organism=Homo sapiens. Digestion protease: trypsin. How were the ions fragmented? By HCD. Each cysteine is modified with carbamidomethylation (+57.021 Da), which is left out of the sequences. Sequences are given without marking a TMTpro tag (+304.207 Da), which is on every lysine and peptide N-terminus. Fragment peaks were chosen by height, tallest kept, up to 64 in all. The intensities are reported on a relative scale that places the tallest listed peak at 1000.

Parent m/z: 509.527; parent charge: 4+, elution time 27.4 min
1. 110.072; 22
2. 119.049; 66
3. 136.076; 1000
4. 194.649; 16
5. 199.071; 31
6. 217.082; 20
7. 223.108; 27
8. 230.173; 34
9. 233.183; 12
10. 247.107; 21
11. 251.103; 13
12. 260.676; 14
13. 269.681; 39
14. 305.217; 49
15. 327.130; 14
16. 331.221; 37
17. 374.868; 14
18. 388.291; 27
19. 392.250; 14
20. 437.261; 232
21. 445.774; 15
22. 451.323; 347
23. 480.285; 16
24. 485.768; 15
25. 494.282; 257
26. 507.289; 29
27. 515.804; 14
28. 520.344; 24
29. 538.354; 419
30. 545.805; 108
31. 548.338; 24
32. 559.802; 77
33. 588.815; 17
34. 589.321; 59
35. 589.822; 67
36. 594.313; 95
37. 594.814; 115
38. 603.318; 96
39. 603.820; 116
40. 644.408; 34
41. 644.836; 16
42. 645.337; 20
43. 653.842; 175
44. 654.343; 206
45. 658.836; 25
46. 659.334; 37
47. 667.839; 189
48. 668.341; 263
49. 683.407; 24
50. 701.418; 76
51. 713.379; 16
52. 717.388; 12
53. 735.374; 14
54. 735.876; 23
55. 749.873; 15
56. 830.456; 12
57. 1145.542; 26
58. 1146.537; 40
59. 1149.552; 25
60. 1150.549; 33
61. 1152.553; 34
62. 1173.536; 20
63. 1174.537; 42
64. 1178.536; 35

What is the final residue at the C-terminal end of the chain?
K, that is, lysine.

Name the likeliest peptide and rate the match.
SIRPDNMSEYSK (prob. 99%)

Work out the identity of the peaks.
- 451.323: y1
- 538.354: y2
- 269.681: y2(2+)
- 701.418: y3
- 830.456: y4
- 392.250: b1
- 331.221: b3(2+)
- 437.261: b5(2+)
- 494.282: b6(2+)
- 559.802: b7(2+)
- 603.318: b8(2+)
- 667.839: b9(2+)
- 520.344: y2-H2O
- 260.676: y2-H2O(2+)
- 683.407: y3-H2O
- 1145.542: y7-NH3
- 644.408: b3-NH3
- 485.768: b6-NH3(2+)
- 594.313: b8-H2O(2+)
- 594.814: b8-NH3(2+)
- 658.836: b9-H2O(2+)
- 659.334: b9-NH3(2+)
- 199.071: internal-SE-H2O
- 217.082: internal-SE
- 223.108: internal-YS-CO
- 251.103: internal-YS
- 327.130: internal-PDN
- 136.076: imm. Y
- 305.217: cleaved tag
- 603.820: b8(2+)+i
- 668.341: b9(2+)+i

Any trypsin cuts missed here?
Zero missed sites.

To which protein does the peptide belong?
Histone deacetylase 1 (HDAC1, Q13547), residues 78 to 89; the same sequence is also encoded elsewhere (other genes: 1).

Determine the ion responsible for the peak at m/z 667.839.
Peak at m/z 667.839, assigned b9(2+): the first 9 residues (SIRPDNMSE), charge 2+.

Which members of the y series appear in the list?
y1, y2, y3 and y4.